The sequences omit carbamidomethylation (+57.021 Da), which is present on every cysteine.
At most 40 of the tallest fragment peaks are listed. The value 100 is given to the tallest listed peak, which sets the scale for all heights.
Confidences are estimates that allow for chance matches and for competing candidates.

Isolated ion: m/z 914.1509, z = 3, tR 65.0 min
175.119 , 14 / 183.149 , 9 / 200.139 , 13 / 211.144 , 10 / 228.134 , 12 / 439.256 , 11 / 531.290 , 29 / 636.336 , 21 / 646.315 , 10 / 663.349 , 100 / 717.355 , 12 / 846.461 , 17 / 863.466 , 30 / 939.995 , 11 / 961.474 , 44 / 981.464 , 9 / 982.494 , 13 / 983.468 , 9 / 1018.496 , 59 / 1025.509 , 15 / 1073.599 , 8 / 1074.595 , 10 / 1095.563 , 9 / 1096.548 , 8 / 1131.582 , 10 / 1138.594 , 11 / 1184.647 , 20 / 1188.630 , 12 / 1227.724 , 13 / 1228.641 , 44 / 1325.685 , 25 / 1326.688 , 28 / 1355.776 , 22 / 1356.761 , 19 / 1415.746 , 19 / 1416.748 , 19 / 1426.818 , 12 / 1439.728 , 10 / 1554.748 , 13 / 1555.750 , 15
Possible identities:
1. QVPVGPDGLPLLDGGPPLGPFADGALDR (prob. 0.98)
Modified residues: none; Formula: C124H194N32O38; Calculated mass: 2739.4232 Da; Error: +2.8 ppm; Matched intensity: 71%; Cleavages seen: 14 of 27; Taxon: Homo sapiens
Ions assigned: y(1) at 175.119, int LP-CO at 183.149, a(2) at 200.139, int LP at 211.144, b(2) at 228.134, int PLLD at 439.256, y(5) at 531.290, y(6) at 646.315, y(13)²⁺ at 663.349, y(7) at 717.355, b(9) at 863.466, y(9) at 961.474, y(10) at 1018.496, b(11) at 1073.599, b(11)+i at 1074.595, y(11) at 1131.582, y(12) at 1228.641, y(13) at 1325.685, y(13)+i at 1326.688, b(15) at 1415.746, b(15)+i at 1416.748, y(15) at 1439.728, y(16) at 1554.748, y(16)+i at 1555.750

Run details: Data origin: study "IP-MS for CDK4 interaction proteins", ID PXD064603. The sample originates from Homo sapiens. Recorded for this sample: strain: HEK-293T; material: cells; genotype: Flag empty vector; treatment: anti-Flag immunoprecipitation; time: 48 h after transfection; extract: Flag M2-agarose pull-down, SDS-PAGE. The digest was prepared with trypsin. Which instrument and fragmentation? Orbitrap Fusion Lumos and HCD.